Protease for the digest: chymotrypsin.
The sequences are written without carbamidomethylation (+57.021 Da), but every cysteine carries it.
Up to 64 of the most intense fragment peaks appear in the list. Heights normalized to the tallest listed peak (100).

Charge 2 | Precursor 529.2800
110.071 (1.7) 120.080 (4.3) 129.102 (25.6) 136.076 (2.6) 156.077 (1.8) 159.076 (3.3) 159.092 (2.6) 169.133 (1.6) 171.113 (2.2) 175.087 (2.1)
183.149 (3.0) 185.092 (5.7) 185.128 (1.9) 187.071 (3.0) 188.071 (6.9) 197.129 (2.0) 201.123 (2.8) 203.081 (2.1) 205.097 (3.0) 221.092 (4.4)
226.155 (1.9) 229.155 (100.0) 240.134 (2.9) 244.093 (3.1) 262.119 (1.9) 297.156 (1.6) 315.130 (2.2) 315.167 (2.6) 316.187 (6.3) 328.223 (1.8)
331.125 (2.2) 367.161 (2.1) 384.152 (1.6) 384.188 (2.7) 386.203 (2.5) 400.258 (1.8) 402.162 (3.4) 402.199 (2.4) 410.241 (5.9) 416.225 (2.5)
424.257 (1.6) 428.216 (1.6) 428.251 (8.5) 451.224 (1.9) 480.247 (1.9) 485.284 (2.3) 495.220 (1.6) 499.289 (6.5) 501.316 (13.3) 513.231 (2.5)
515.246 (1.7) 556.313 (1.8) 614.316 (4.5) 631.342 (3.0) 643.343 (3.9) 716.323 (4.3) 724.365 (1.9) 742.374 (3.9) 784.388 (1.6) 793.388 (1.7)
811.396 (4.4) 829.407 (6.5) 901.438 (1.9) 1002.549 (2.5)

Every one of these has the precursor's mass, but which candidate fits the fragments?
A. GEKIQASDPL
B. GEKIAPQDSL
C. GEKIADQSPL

Answer: C
Matched b and y ions by option: 6 for A, 4 for B and 9 for C.

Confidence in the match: 99%
Fragment assignments: y(2) (229.155) | b(4) (428.251) | b(8) (829.407) | b(5) (499.289) | y(3) (316.187) | b(4)-H2O (410.241) | int SP (185.092) | b(6) (614.316) | b(8)-H2O (811.396) | b(7) (742.374) | int ADQS (402.162) | a(2) (159.076) | int DQ (244.093) | b(2) (187.071) | b(3) (315.167) | int DQS (331.125) | int ADQ (315.130) | b(7)-H2O (724.365) | int IA (185.128) | a(4) (400.258) | b(3)-H2O (297.156) | int IADQ (428.216)